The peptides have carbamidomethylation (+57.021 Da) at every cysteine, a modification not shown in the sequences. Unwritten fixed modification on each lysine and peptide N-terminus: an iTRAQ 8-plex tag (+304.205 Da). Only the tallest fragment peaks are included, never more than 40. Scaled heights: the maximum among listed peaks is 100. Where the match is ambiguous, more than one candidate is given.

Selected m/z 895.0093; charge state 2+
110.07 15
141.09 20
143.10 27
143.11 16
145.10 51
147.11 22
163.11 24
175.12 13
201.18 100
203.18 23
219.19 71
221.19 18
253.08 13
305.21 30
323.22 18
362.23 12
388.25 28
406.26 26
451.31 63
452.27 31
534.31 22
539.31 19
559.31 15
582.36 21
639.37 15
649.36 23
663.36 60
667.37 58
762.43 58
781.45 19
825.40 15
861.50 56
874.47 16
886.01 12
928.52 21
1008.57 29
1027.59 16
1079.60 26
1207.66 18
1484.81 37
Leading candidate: TQEVVFAQMK
Reliability: 0.99
Not ruled out: n/a
Modifications: only the fixed ones; Formula: C66[13C]14H133N19[15N]2O22S; Theoretical neutral mass: 1788.0065 Da; Mass error: -1.4 ppm; Explained intensity: 40%; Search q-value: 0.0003; Measured neutral mass: 1788.004 Da; Stretches of unproven order: none
Peak identities: 451.31 y1; 663.36 b3; 762.43 b4; 861.50 b5; 305.21 cleaved tag; 1008.57 b6; 406.26 b1; 1079.60 b7; 534.31 b2; 928.52 y5; 582.36 y2; 781.45 y4; 1207.66 b8; 1027.59 y6; 886.01 precursor-H2O^2+

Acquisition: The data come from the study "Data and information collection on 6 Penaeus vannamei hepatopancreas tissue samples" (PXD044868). The sample was obtained from Penaeus vannamei. The sample: material: hepatopancreas; treatment: white spot syndrome virus infection; time: 12 h post infection. Digestion: trypsin. Spectra from Q Exactive HF.